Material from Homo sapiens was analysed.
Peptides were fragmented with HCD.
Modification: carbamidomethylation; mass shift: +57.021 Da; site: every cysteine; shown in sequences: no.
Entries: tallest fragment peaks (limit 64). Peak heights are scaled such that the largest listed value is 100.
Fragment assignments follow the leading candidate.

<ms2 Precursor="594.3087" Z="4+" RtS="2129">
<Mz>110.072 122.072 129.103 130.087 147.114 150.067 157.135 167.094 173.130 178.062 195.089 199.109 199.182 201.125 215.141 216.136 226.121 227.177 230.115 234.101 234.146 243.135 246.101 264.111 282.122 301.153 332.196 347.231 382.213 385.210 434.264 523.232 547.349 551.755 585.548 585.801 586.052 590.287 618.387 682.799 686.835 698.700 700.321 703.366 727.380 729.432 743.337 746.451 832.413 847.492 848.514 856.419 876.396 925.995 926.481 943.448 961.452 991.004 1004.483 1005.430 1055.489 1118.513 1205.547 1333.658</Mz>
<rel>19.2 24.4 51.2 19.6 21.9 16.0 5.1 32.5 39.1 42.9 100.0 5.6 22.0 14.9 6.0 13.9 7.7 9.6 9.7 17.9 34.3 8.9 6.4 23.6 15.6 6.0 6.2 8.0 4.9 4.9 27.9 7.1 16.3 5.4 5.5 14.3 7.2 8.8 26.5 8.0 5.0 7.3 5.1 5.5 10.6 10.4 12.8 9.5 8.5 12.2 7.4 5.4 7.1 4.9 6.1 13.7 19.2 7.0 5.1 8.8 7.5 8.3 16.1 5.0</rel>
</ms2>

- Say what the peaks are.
  110.072 (imm(H)), 129.103 (y1-18), 130.087 (y1-17), 147.114 (y1), 167.094 (a2), 173.130 (internal-SL-28), 195.089 (b2), 201.125 (internal-SL), 215.141 (internal-LE-28), 216.136 (y2-18), 230.115 (internal-TQ), 234.146 (y2), 243.135 (internal-LE), 264.111 (b3-18), 282.122 (b3), 301.153 (internal-TQA), 347.231 (y3), 434.264 (y4), 547.349 (y5), 618.387 (y6), 700.321 (b12^2+), 727.380 (y19^3+), 746.451 (y7), 847.492 (y8), 925.995 (y16^2+)

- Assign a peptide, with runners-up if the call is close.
  GHSLEAEREQFDKTQAISISK, 99%

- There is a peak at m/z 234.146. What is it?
  The signal at m/z 234.146 corresponds to y2, namely the last 2 residues (SK), charge 1+.

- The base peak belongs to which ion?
  Assignment for m/z 195.089: b2, i.e. the first 2 residues (GH), charge 1+.

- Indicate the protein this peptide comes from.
  Huntingtin-interacting protein 1-related protein (HIP1R, O75146), residues 17 to 37.

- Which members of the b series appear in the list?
  b2, b3 and b12.